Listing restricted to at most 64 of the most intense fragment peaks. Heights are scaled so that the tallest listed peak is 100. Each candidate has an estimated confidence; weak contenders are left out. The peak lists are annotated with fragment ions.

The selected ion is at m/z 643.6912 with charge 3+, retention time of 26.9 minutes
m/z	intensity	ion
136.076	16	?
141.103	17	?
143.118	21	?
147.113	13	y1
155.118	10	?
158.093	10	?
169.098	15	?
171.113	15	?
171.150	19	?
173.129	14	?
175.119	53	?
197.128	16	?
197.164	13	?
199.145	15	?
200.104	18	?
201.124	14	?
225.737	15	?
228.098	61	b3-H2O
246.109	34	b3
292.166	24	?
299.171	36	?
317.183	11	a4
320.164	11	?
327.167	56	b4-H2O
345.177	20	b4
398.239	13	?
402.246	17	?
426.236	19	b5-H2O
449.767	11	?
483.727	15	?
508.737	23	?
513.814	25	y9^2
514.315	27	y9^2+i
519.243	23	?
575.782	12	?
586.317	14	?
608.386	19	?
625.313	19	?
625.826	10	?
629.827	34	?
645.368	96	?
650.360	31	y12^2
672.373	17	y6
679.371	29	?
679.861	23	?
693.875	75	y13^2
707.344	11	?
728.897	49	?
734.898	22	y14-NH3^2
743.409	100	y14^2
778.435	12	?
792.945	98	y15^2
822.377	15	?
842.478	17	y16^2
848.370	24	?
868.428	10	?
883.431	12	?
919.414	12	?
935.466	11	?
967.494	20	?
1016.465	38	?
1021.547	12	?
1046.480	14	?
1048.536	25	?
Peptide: SGTVVVSGTDVVRPSGQRK [probable]
Modified residues: none; Molecular formula: C80H141N27O28; Intensity explained: 39%; Cleavages seen: 8 of 18; Order not fixed by the main ion series: S1-T3, G8-D10, V11-R13, P14-R18

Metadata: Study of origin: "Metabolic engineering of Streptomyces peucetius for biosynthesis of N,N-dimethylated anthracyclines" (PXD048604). Sample species: Streptomyces peucetius subsp. caesius. For digestion, trypsin was used. Acquired on Q Exactive HF with HCD.